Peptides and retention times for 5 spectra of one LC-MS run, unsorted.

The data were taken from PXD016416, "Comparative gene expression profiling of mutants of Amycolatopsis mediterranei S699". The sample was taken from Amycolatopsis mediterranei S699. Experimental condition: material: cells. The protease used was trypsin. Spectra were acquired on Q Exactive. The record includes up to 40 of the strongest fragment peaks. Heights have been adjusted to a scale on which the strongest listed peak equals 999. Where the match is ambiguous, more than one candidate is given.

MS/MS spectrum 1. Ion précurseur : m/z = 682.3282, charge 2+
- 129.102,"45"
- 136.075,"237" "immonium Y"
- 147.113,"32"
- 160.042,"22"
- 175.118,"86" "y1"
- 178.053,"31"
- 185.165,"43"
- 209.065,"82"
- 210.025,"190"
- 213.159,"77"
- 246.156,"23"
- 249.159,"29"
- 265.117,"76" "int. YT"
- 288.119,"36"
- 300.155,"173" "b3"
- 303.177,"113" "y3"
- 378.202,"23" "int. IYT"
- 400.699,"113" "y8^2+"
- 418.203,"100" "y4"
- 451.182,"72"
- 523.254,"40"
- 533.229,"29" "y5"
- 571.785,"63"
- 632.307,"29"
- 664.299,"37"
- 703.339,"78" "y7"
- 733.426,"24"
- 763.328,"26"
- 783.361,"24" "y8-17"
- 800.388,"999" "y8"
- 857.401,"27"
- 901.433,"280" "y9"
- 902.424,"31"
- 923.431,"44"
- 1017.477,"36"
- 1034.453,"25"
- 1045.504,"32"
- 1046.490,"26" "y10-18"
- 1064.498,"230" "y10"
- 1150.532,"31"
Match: ADIYTPAVDDAGR - high, 99%
Recorded at 40.7 min

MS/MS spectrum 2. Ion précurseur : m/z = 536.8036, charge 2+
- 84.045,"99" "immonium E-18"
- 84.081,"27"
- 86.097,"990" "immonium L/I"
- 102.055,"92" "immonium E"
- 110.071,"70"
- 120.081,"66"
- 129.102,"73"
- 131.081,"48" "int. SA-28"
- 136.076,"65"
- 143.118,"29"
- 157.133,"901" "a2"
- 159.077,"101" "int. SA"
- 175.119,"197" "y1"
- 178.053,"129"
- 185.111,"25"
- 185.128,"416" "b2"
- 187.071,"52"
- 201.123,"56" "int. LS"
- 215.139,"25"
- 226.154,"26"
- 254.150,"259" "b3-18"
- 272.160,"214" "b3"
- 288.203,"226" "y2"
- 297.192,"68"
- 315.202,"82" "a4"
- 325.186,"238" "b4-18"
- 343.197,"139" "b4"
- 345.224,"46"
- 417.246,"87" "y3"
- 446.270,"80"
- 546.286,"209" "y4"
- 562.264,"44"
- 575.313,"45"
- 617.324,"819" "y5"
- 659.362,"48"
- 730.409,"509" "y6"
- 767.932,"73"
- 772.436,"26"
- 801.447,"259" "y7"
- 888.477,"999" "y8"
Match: ALSAIAEEIR - high, 99%
Recorded at 40.0 min

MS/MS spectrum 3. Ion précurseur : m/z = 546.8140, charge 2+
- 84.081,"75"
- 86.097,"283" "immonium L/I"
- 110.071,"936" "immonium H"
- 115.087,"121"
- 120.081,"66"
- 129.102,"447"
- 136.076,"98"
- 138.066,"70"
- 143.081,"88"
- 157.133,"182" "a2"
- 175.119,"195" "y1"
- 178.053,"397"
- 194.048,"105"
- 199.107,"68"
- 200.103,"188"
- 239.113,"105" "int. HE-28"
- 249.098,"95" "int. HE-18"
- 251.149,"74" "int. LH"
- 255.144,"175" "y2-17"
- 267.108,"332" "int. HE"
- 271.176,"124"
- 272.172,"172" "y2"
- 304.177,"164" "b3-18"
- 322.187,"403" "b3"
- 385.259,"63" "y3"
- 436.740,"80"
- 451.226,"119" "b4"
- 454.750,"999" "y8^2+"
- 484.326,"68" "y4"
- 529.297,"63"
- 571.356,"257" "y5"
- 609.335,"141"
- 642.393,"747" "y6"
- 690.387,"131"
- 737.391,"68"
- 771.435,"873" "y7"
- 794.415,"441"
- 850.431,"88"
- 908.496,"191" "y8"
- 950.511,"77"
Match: ALHEASVLPR - high, 99%
Recorded at 30.5 min

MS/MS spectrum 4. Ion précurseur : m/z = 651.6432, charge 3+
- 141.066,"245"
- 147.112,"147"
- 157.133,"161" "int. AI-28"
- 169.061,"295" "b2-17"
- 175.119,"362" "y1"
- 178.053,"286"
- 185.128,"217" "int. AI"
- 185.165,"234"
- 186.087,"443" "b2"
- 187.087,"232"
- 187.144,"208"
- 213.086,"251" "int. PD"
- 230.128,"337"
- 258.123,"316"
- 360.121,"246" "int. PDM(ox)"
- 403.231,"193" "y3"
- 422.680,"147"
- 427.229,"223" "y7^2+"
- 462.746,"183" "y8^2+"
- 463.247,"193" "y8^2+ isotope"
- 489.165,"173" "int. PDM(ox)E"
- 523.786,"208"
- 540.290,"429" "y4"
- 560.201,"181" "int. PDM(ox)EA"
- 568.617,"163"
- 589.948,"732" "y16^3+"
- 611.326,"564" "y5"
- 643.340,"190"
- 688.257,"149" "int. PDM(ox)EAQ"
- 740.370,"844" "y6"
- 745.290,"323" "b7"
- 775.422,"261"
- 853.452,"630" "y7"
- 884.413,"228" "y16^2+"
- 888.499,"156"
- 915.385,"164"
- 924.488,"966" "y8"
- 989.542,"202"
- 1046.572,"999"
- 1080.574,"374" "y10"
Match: ANPDM(ox)EAQGVAIEAHLDR - high, 99%
Recorded at 36.9 min

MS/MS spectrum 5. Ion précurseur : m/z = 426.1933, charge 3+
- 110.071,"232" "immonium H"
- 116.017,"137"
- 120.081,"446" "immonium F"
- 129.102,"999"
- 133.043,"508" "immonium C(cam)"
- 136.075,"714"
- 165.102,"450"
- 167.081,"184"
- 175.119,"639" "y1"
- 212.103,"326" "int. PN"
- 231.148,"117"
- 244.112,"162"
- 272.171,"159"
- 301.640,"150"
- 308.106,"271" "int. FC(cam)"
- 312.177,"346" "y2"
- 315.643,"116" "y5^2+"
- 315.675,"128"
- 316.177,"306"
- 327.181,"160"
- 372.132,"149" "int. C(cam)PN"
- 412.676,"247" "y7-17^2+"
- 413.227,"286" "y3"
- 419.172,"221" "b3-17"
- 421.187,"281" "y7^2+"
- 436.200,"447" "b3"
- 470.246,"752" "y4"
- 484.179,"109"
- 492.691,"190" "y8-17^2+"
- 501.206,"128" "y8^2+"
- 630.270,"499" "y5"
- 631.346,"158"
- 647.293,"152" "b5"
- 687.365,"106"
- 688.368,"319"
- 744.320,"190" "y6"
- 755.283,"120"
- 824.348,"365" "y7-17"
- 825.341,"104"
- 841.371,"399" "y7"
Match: KFC(cam)PNC(cam)GTHR - high, 99%
Recorded at 29.3 min